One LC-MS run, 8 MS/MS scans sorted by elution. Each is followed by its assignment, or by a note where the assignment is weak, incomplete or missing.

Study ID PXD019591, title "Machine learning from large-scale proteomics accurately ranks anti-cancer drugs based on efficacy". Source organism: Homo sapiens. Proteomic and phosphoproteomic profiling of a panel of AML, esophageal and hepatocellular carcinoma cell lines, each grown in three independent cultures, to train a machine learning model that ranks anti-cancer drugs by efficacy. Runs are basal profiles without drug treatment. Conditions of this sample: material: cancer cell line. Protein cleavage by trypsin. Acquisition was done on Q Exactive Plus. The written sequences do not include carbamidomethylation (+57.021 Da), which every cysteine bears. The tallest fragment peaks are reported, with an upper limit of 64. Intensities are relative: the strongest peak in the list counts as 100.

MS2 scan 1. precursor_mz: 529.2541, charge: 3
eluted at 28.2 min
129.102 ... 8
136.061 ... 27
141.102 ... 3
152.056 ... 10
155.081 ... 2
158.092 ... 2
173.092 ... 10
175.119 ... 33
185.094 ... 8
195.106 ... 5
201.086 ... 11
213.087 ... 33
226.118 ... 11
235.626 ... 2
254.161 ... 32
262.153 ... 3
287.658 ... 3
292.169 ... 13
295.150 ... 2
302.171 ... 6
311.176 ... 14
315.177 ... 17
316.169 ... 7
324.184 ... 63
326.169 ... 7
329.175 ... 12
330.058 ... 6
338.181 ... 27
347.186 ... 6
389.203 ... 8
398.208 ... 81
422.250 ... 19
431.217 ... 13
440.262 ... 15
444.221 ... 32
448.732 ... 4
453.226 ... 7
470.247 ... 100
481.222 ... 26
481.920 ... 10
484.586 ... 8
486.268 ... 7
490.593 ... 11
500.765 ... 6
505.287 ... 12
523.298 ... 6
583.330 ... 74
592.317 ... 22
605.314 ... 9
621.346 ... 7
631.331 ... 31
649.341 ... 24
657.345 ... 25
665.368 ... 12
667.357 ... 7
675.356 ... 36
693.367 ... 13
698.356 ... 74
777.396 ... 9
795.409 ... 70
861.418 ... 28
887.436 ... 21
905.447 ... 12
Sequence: PRPATS(ph)TPDLASHR, fairly confident, 90%; else PRPATST(ph)PDLASHR, doubtful, 5%
Annotated peaks for the leading candidate:
129.102 ... 8 <unknown>
136.061 ... 27 <unknown>
141.102 ... 3 <unknown>
152.056 ... 10 <unknown>
155.081 ... 2 <int AT-H2O>
158.092 ... 2 <y1-NH3>
173.092 ... 10 <int AT>
175.119 ... 33 <y1>
185.094 ... 8 <unknown>
195.106 ... 5 <unknown>
201.086 ... 11 <unknown>
213.087 ... 33 <int PD>
226.118 ... 11 <unknown>
235.626 ... 2 <y4²⁺>
254.161 ... 32 <b2>
262.153 ... 3 <b5²⁺>
287.658 ... 3 <unknown>
292.169 ... 13 <y5²⁺>
295.150 ... 2 <y2-NH3>
302.171 ... 6 <unknown>
311.176 ... 14 <unknown>
315.177 ... 17 <unknown>
316.169 ... 7 <unknown>
324.184 ... 63 <unknown>
326.169 ... 7 <int PDL>
329.175 ... 12 <unknown>
330.058 ... 6 <unknown>
338.181 ... 27 <unknown>
347.186 ... 6 <b7-H3PO4²⁺>
389.203 ... 8 <y7-H2O²⁺>
398.208 ... 81 <y7²⁺>
422.250 ... 19 <b4>
431.217 ... 13 <unknown>
440.262 ... 15 <unknown>
444.221 ... 32 <unknown>
448.732 ... 4 <y8²⁺>
453.226 ... 7 <unknown>
470.247 ... 100 <y4>
481.222 ... 26 <unknown>
481.920 ... 10 <unknown>
484.586 ... 8 <unknown>
486.268 ... 7 <unknown>
490.593 ... 11 <unknown>
500.765 ... 6 <unknown>
505.287 ... 12 <b5-H2O>
523.298 ... 6 <b5>
583.330 ... 74 <y5>
592.317 ... 22 <b6-H3PO4>
605.314 ... 9 <unknown>
621.346 ... 7 <unknown>
631.331 ... 31 <unknown>
649.341 ... 24 <unknown>
657.345 ... 25 <unknown>
665.368 ... 12 <unknown>
667.357 ... 7 <unknown>
675.356 ... 36 <unknown>
693.367 ... 13 <b7-H3PO4>
698.356 ... 74 <y6>
777.396 ... 9 <y7-H2O>
795.409 ... 70 <y7>
861.418 ... 28 <unknown>
887.436 ... 21 <unknown>
905.447 ... 12 <b9-H3PO4>

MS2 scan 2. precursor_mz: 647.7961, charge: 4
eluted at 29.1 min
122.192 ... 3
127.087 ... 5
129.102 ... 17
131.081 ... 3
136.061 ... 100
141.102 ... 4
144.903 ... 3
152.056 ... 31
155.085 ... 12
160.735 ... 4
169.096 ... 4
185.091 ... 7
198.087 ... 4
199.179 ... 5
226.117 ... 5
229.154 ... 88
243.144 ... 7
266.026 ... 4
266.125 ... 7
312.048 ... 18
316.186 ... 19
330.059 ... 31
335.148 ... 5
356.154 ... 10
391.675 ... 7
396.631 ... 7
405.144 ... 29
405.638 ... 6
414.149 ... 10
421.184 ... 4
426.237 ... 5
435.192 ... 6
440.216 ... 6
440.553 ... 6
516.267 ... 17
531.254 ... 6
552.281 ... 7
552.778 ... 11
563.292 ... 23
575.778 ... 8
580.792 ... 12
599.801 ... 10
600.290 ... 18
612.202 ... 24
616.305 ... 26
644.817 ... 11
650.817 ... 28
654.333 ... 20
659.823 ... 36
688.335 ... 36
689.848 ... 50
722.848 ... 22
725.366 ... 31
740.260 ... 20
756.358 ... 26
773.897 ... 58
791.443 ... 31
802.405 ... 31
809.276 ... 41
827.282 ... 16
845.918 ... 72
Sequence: KNS(ph)SDQSASGPAAGGHHQPLHQSPL, tentative, 60%; else KNSS(ph)DQSASGPAAGGHHQPLHQSPL, tentative, 40%
Annotated peaks for the leading candidate:
122.192 ... 3 <unknown>
127.087 ... 5 <unknown>
129.102 ... 17 <unknown>
131.081 ... 3 <unknown>
136.061 ... 100 <unknown>
141.102 ... 4 <int PA-CO>
144.903 ... 3 <unknown>
152.056 ... 31 <unknown>
155.085 ... 12 <unknown>
160.735 ... 4 <unknown>
169.096 ... 4 <int PA>
185.091 ... 7 <int SP>
198.087 ... 4 <unknown>
199.179 ... 5 <unknown>
226.117 ... 5 <b2-NH3>
229.154 ... 88 <y2>
243.144 ... 7 <b2>
266.026 ... 4 <unknown>
266.125 ... 7 <int HQ>
312.048 ... 18 <unknown>
316.186 ... 19 <y3>
330.059 ... 31 <unknown>
335.148 ... 5 <unknown>
356.154 ... 10 <unknown>
391.675 ... 7 <unknown>
396.631 ... 7 <unknown>
405.144 ... 29 <b7-H2O²⁺>
405.638 ... 6 <b7-NH3²⁺>
414.149 ... 10 <b7²⁺>
421.184 ... 4 <unknown>
426.237 ... 5 <y4-H2O>
435.192 ... 6 <unknown>
440.216 ... 6 <unknown>
440.553 ... 6 <unknown>
516.267 ... 17 <y15³⁺>
531.254 ... 6 <unknown>
552.281 ... 7 <unknown>
552.778 ... 11 <unknown>
563.292 ... 23 <y5-H2O>
575.778 ... 8 <unknown>
580.792 ... 12 <unknown>
599.801 ... 10 <unknown>
600.290 ... 18 <unknown>
612.202 ... 24 <b5>
616.305 ... 26 <unknown>
644.817 ... 11 <unknown>
650.817 ... 28 <unknown>
654.333 ... 20 <y12²⁺>
659.823 ... 36 <unknown>
688.335 ... 36 <unknown>
689.848 ... 50 <y13²⁺>
722.848 ... 22 <unknown>
725.366 ... 31 <y14²⁺>
740.260 ... 20 <b6>
756.358 ... 26 <unknown>
773.897 ... 58 <y15²⁺>
791.443 ... 31 <y7>
802.405 ... 31 <y16²⁺>
809.276 ... 41 <b7-H2O>
827.282 ... 16 <b7>
845.918 ... 72 <y17²⁺>

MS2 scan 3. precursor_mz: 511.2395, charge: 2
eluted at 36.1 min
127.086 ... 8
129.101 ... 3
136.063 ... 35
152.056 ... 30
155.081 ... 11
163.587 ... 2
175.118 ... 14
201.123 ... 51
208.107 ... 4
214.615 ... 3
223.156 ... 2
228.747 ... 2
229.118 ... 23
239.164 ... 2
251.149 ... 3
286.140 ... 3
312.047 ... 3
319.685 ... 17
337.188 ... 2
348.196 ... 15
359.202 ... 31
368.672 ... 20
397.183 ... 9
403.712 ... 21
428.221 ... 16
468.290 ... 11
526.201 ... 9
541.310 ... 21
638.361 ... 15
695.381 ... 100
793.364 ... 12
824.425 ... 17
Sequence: VEGPLS(ph)PSR, confident, 99%
Annotated peaks:
127.086 ... 8 <int GP-CO>
129.101 ... 3 <unknown>
136.063 ... 35 <unknown>
152.056 ... 30 <unknown>
155.081 ... 11 <int GP>
163.587 ... 2 <unknown>
175.118 ... 14 <y1>
201.123 ... 51 <a2>
208.107 ... 4 <unknown>
214.615 ... 3 <y4-H3PO4²⁺>
223.156 ... 2 <unknown>
228.747 ... 2 <unknown>
229.118 ... 23 <b2>
239.164 ... 2 <unknown>
251.149 ... 3 <unknown>
286.140 ... 3 <b3>
312.047 ... 3 <unknown>
319.685 ... 17 <y6-H3PO4²⁺>
337.188 ... 2 <unknown>
348.196 ... 15 <y7-H3PO4²⁺>
359.202 ... 31 <y3>
368.672 ... 20 <y6²⁺>
397.183 ... 9 <y7²⁺>
403.712 ... 21 <unknown>
428.221 ... 16 <y4-H3PO4>
468.290 ... 11 <unknown>
526.201 ... 9 <y4>
541.310 ... 21 <y5-H3PO4>
638.361 ... 15 <y6-H3PO4>
695.381 ... 100 <y7-H3PO4>
793.364 ... 12 <y7>
824.425 ... 17 <y8-H3PO4>

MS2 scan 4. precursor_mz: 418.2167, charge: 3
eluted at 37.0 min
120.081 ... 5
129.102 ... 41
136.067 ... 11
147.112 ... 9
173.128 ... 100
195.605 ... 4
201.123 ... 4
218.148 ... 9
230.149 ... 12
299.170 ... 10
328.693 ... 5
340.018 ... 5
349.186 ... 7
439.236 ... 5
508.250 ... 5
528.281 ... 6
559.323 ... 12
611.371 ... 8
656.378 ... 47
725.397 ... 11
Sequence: SITKS(ph)PPLMAK, leaning, 75%; else S(ph)ITKSPPLMAK, doubtful, 15%; else SIT(ph)KSPPLMAK, doubtful, 10%
Annotated peaks for the leading candidate:
120.081 ... 5 <unknown>
129.102 ... 41 <y1-H2O>
136.067 ... 11 <unknown>
147.112 ... 9 <y1>
173.128 ... 100 <a2>
195.605 ... 4 <unknown>
201.123 ... 4 <b2>
218.148 ... 9 <y2>
230.149 ... 12 <int TK>
299.170 ... 10 <unknown>
328.693 ... 5 <y6²⁺>
340.018 ... 5 <unknown>
349.186 ... 7 <y3>
439.236 ... 5 <int PPLM>
508.250 ... 5 <unknown>
528.281 ... 6 <unknown>
559.323 ... 12 <y5>
611.371 ... 8 <unknown>
656.378 ... 47 <y6>
725.397 ... 11 <y7-H3PO4>

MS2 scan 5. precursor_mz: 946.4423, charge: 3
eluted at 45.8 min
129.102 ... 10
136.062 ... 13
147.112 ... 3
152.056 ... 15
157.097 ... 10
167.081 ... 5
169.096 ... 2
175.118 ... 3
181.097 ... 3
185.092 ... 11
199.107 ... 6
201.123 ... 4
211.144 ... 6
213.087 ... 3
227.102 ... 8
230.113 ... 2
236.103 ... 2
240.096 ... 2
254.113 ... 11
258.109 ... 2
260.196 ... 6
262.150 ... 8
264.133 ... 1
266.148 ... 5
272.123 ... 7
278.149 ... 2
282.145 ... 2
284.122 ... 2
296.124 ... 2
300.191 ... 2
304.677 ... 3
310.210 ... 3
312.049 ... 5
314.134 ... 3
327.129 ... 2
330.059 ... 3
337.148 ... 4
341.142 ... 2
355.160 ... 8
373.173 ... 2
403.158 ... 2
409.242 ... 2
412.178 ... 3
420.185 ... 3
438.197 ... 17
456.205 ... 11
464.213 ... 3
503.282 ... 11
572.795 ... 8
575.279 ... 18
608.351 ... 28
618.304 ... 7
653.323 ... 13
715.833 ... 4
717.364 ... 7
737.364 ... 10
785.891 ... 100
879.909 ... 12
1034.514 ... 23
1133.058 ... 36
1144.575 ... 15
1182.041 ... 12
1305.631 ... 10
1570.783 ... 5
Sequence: PSSTTPTPLVSETGGNS(ph)PSDKVDNELK, leaning, 70%; else PSSTTPTPLVS(ph)ETGGNSPSDKVDNELK, doubtful, 15%; else PSSTTPTPLVSET(ph)GGNSPSDKVDNELK, doubtful, 5%
Annotated peaks for the leading candidate:
129.102 ... 10 <y1-H2O>
136.062 ... 13 <unknown>
147.112 ... 3 <y1>
152.056 ... 15 <unknown>
157.097 ... 10 <a2>
167.081 ... 5 <b2-H2O>
169.096 ... 2 <unknown>
175.118 ... 3 <unknown>
181.097 ... 3 <unknown>
185.092 ... 11 <b2>
199.107 ... 6 <unknown>
201.123 ... 4 <unknown>
211.144 ... 6 <unknown>
213.087 ... 3 <unknown>
227.102 ... 8 <unknown>
230.113 ... 2 <unknown>
236.103 ... 2 <unknown>
240.096 ... 2 <unknown>
254.113 ... 11 <b3-H2O>
258.109 ... 2 <unknown>
260.196 ... 6 <y2>
262.150 ... 8 <unknown>
264.133 ... 1 <unknown>
266.148 ... 5 <unknown>
272.123 ... 7 <b3>
278.149 ... 2 <unknown>
282.145 ... 2 <unknown>
284.122 ... 2 <unknown>
296.124 ... 2 <unknown>
300.191 ... 2 <int LVS>
304.677 ... 3 <unknown>
310.210 ... 3 <int PLV>
312.049 ... 5 <unknown>
314.134 ... 3 <unknown>
327.129 ... 2 <unknown>
330.059 ... 3 <unknown>
337.148 ... 4 <unknown>
341.142 ... 2 <unknown>
355.160 ... 8 <b4-H2O>
373.173 ... 2 <b4>
403.158 ... 2 <unknown>
409.242 ... 2 <int PTPL>
412.178 ... 3 <unknown>
420.185 ... 3 <unknown>
438.197 ... 17 <unknown>
456.205 ... 11 <b5-H2O>
464.213 ... 3 <unknown>
503.282 ... 11 <y4>
572.795 ... 8 <y10²⁺>
575.279 ... 18 <unknown>
608.351 ... 28 <unknown>
618.304 ... 7 <y5>
653.323 ... 13 <unknown>
715.833 ... 4 <unknown>
717.364 ... 7 <unknown>
737.364 ... 10 <unknown>
785.891 ... 100 <unknown>
879.909 ... 12 <y17-H3PO4²⁺>
1034.514 ... 23 <y20-H3PO4²⁺>
1133.058 ... 36 <unknown>
1144.575 ... 15 <y10>
1182.041 ... 12 <unknown>
1305.631 ... 10 <unknown>
1570.783 ... 5 <unknown>

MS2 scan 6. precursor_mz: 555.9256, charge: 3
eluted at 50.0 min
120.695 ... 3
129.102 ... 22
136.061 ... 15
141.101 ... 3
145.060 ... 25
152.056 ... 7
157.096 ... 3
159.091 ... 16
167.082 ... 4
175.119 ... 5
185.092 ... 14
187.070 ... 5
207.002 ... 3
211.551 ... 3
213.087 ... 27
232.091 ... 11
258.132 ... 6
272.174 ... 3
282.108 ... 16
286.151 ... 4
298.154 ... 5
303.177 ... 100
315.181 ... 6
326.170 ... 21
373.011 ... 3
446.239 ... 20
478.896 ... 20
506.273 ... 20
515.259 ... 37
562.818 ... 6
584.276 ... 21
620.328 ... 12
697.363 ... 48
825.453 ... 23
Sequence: SGSPDLWKLS(ph)PDQR, confident, 99%
Annotated peaks:
120.695 ... 3 <unknown>
129.102 ... 22 <unknown>
136.061 ... 15 <unknown>
141.101 ... 3 <unknown>
145.060 ... 25 <b2>
152.056 ... 7 <unknown>
157.096 ... 3 <int SP-CO>
159.091 ... 16 <immonium W>
167.082 ... 4 <int SP-H2O>
175.119 ... 5 <y1>
185.092 ... 14 <int SP>
187.070 ... 5 <unknown>
207.002 ... 3 <unknown>
211.551 ... 3 <unknown>
213.087 ... 27 <int PD>
232.091 ... 11 <b3>
258.132 ... 6 <y4²⁺>
272.174 ... 3 <unknown>
282.108 ... 16 <unknown>
286.151 ... 4 <y2-NH3>
298.154 ... 5 <unknown>
303.177 ... 100 <y2>
315.181 ... 6 <int WK>
326.170 ... 21 <int PDL>
373.011 ... 3 <unknown>
446.239 ... 20 <unknown>
478.896 ... 20 <y11³⁺>
506.273 ... 20 <y8-H3PO4²⁺>
515.259 ... 37 <y4>
562.818 ... 6 <y9-H3PO4²⁺>
584.276 ... 21 <y5-H3PO4>
620.328 ... 12 <y10-H3PO4²⁺>
697.363 ... 48 <y6-H3PO4>
825.453 ... 23 <y7-H3PO4>

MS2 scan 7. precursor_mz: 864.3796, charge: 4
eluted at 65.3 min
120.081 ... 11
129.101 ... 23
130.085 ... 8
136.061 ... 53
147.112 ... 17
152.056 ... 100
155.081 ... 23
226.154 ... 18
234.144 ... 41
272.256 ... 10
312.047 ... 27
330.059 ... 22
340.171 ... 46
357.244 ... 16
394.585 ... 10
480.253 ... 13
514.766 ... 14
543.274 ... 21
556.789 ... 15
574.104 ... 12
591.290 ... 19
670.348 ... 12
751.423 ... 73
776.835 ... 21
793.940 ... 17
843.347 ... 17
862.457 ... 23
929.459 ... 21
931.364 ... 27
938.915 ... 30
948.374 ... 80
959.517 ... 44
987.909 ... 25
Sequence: RNS(ph)PMAQT(ph)PPCHLPNIPGVTS(ph)PGTLIEDSK, fairly confident, 85%; else none of these, doubtful, 15%
Annotated peaks:
120.081 ... 11 <unknown>
129.101 ... 23 <y1-H2O>
130.085 ... 8 <y1-NH3>
136.061 ... 53 <unknown>
147.112 ... 17 <y1>
152.056 ... 100 <unknown>
155.081 ... 23 <int PG>
226.154 ... 18 <unknown>
234.144 ... 41 <y2>
272.256 ... 10 <unknown>
312.047 ... 27 <unknown>
330.059 ... 22 <unknown>
340.171 ... 46 <b3-H3PO4>
357.244 ... 16 <unknown>
394.585 ... 10 <unknown>
480.253 ... 13 <y9²⁺>
514.766 ... 14 <y10-H3PO4²⁺>
543.274 ... 21 <unknown>
556.789 ... 15 <unknown>
574.104 ... 12 <unknown>
591.290 ... 19 <y5>
670.348 ... 12 <unknown>
751.423 ... 73 <unknown>
776.835 ... 21 <b13-H3PO4²⁺>
793.940 ... 17 <unknown>
843.347 ... 17 <unknown>
862.457 ... 23 <y8>
929.459 ... 21 <unknown>
931.364 ... 27 <b15²⁺>
938.915 ... 30 <b16-H3PO4²⁺>
948.374 ... 80 <b8-H3PO4>
959.517 ... 44 <y9>
987.909 ... 25 <b16²⁺>

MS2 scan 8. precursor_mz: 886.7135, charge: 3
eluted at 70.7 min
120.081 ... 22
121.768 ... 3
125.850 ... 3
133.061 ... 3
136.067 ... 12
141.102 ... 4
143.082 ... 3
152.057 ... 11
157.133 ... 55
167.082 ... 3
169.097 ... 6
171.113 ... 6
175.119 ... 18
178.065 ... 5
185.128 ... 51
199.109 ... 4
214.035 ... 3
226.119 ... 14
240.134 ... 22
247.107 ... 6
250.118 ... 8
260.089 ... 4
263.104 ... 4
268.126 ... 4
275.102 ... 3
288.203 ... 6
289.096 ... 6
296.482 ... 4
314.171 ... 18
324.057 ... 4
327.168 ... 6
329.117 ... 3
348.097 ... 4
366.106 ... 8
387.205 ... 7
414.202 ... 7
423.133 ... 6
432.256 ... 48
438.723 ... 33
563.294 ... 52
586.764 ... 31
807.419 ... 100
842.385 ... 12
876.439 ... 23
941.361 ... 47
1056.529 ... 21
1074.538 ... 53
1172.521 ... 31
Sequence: ALEYSN(deam)GIFDCQSPTS(ph)PFMGSLR, fairly confident, 85%; else none of these, doubtful, 15%
Annotated peaks:
120.081 ... 22 <immonium F>
121.768 ... 3 <unknown>
125.850 ... 3 <unknown>
133.061 ... 3 <unknown>
136.067 ... 12 <unknown>
141.102 ... 4 <unknown>
143.082 ... 3 <unknown>
152.057 ... 11 <unknown>
157.133 ... 55 <a2>
167.082 ... 3 <unknown>
169.097 ... 6 <unknown>
171.113 ... 6 <int GI>
175.119 ... 18 <y1>
178.065 ... 5 <unknown>
185.128 ... 51 <b2>
199.109 ... 4 <int PT>
214.035 ... 3 <unknown>
226.119 ... 14 <unknown>
240.134 ... 22 <unknown>
247.107 ... 6 <unknown>
250.118 ... 8 <unknown>
260.089 ... 4 <int SN(deam)G>
263.104 ... 4 <int FD>
268.126 ... 4 <unknown>
275.102 ... 3 <unknown>
288.203 ... 6 <y2>
289.096 ... 6 <int CQ>
296.482 ... 4 <unknown>
314.171 ... 18 <b3>
324.057 ... 4 <unknown>
327.168 ... 6 <unknown>
329.117 ... 3 <unknown>
348.097 ... 4 <int PTS(ph)-H2O>
366.106 ... 8 <int PTS(ph)>
387.205 ... 7 <unknown>
414.202 ... 7 <unknown>
423.133 ... 6 <int FDC>
432.256 ... 48 <y4>
438.723 ... 33 <y8-H3PO4²⁺>
563.294 ... 52 <y5>
586.764 ... 31 <y10²⁺>
807.419 ... 100 <y7>
842.385 ... 12 <unknown>
876.439 ... 23 <y8-H3PO4>
941.361 ... 47 <unknown>
1056.529 ... 21 <unknown>
1074.538 ... 53 <y10-H3PO4>
1172.521 ... 31 <y10>